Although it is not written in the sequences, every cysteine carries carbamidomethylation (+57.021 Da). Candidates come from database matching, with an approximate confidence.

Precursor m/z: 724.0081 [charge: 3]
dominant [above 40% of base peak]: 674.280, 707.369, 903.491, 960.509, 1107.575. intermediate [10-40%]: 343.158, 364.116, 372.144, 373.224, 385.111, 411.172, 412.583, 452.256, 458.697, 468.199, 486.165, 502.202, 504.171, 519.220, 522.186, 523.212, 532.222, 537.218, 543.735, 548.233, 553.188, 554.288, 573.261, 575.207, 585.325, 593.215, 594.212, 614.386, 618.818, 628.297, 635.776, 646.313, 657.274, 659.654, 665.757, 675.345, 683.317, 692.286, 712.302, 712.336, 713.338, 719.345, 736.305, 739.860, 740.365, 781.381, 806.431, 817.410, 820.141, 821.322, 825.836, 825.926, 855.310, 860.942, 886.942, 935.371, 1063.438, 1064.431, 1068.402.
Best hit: ESM[Oxidation]SAAVENQFGPVFDQLGK - 99%
PTMs: oxidation on M3
Calculated mass: 2169.0048 Da
Explained intensity: 52%
Cleavages seen: 11 of 19
Protein's organism: Mycobacterium phage
Order taken from the database: E1-M3, S4-A5, F15-K20
Ions assigned:
343.158,int VEN
364.116,b3
452.256,y8++
504.171,b5-H2O
519.220,int ENQF
522.186,b5
554.288,y10++
575.207,b6-H2O
593.215,b6
674.280,b7-H2O
675.345,y12++
692.286,b7
707.369,y6
739.860,y13++
740.365,y13++ 13C
806.431,y7
821.322,b8
903.491,y8
935.371,b9
960.509,y9
1063.438,b10
1107.575,y10

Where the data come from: In terms of species, the sample is from Mycobacterium phage Bxb1. The peptides result from digestion with trypsin. Recorded on timsTOF Pro 2.